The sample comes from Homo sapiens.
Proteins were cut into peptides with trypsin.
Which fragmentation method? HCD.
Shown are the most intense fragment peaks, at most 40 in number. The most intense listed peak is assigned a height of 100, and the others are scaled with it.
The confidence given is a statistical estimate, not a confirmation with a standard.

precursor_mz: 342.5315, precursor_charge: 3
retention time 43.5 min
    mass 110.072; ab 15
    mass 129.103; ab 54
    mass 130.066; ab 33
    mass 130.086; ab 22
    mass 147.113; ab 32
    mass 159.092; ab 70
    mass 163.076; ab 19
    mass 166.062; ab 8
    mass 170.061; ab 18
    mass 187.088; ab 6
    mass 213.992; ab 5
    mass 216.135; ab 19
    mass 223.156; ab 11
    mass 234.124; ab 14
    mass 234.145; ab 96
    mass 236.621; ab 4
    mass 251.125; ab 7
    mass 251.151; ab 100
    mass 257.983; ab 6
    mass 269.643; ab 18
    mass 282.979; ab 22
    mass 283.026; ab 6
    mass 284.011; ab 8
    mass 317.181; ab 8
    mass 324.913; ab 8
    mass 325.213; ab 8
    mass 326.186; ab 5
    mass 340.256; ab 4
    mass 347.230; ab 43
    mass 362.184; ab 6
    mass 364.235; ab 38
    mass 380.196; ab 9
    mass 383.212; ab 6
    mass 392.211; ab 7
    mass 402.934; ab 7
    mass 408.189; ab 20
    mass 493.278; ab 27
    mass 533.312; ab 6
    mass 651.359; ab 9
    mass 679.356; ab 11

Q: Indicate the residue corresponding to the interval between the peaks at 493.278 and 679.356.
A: They sit 186.078 apart, and that matches tryptophan (W) (residue mass 186.079).

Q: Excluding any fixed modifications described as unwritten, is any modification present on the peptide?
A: No, none.

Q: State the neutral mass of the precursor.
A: Subtract 1.00728 from the m/z and multiply the result by 3: 1024.573 Da.

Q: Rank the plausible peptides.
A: {"LHIEWISK": "99%"}

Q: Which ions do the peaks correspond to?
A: y1 = 147.113; y2 = 234.145; y3 = 347.230; y4 = 533.312; b2 = 251.151; b3 = 364.235; b4 = 493.278; b5 = 679.356; y1-H2O = 129.103; y1-NH3 = 130.086; y2-H2O = 216.135; a2 = 223.156; a5 = 651.359; internal HIE-H2O = 362.184; internal HIE = 380.196; H immonium = 110.072; W immonium = 159.092